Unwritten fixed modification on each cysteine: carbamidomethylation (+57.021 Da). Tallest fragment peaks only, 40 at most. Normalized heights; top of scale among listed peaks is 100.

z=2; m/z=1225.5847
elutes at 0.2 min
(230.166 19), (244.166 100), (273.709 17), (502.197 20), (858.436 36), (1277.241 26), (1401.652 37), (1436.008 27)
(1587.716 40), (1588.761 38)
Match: QYVSQASVWQASADAPASDMIPK - 0.60
Precursor neutral mass: 2449.155 Da
Peak identities:
mz,ion
244.166,y2
858.436,y8
1401.652,y14
1587.716,y15
502.197,int. PASDM

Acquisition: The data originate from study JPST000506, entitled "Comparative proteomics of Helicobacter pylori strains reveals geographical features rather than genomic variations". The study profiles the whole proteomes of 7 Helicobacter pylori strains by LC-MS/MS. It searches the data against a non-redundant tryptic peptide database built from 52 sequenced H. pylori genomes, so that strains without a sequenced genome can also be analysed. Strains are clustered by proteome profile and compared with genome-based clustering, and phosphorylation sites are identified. Recorded for this sample: organism: Helicobacter pylori. The sample was digested using trypsin.